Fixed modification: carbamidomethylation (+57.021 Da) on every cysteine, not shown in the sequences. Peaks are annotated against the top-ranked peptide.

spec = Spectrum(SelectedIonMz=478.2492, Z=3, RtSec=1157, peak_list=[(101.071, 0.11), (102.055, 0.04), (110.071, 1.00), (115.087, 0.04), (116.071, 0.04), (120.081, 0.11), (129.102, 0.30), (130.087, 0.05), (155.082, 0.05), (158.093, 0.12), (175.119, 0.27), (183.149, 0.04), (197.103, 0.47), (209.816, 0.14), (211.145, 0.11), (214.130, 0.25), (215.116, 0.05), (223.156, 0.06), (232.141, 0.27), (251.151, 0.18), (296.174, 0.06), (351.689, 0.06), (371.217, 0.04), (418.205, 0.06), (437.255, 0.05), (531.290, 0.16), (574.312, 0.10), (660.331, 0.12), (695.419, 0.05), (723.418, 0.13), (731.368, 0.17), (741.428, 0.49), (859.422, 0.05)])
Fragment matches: {"175.12": "y1", "531.29": "y4", "660.33": "y5", "731.37": "y6", "859.42": "y7", "251.15": "b2", "437.26": "b4", "574.31": "b5", "351.69": "b6++", "158.09": "y1-NH3", "223.16": "a2", "101.07": "immonium Q", "102.06": "immonium E", "110.07": "immonium H"}
Candidate: HLSVHQAEQVER (99%)
Modifications: none | Intensity explained: 47% | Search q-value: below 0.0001

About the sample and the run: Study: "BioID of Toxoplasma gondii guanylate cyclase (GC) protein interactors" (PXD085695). Organism: Toxoplasma gondii RH. Experimental condition: strain: RH; material: tachyzoites (purified from human foreskin fibroblasts); treatment: biotin 160 µM; time: 18 h; medium: D10 medium on human foreskin fibroblasts; extract: streptavidin pull-down of biotinylated proteins, on-bead trypsin digest. Digestion protease: trypsin. MS instrument: Q Exactive.